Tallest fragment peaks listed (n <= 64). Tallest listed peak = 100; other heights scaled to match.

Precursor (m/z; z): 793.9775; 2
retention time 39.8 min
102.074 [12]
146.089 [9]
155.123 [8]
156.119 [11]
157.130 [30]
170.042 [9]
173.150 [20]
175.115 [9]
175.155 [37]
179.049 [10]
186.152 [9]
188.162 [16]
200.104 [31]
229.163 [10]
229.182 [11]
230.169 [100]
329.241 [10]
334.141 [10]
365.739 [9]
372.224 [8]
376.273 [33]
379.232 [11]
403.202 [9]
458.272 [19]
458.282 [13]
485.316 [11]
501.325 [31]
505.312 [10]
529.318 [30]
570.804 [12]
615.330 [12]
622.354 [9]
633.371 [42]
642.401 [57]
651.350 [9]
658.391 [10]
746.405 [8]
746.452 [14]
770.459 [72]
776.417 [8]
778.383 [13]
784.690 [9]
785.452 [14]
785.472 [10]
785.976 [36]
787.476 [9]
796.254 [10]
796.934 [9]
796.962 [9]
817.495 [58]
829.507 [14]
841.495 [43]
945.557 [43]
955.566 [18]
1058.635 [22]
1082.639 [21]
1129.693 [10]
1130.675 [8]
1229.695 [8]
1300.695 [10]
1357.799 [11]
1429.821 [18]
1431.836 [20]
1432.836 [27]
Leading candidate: [TMT6plex]-VEALQALQEK[TMT6plex], 0.99
Theoretical neutral mass: 1585.9445 Da
Precursor error: -2.6 ppm
Bonds covered: 9 of 9
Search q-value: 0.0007
Source protein: Nucleosome assembly protein (HaLaN_06268, A0A699Z5Z9)
Location: 86-95
Observed mass: 1585.940 Da
Residues the ladder does not order: none
Matched peaks:
200.104,int QA
230.169,cleaved tag
329.241,b1
376.273,y1
458.282,b2
501.325,a3
505.312,y2
529.318,b3
633.371,y3
642.401,b4
746.452,y4
770.459,b5
785.472,precursor-NH3²⁺
817.495,y5
841.495,b6
945.557,y6
1058.635,y7
1082.639,b8
1129.693,y8

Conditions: Conditions of this sample: organism: Haematococcus pluvialis; material: extracellular vesicles from culture medium; treatment: high light (350 µmol/m2/s) and sodium acetate (45 mM) stress; extract: exosome protein extraction kit, tryptic peptides; method: TMT labelling, HPLC fractionation, LC-MS/MS. Protein digestion was performed with trypsin.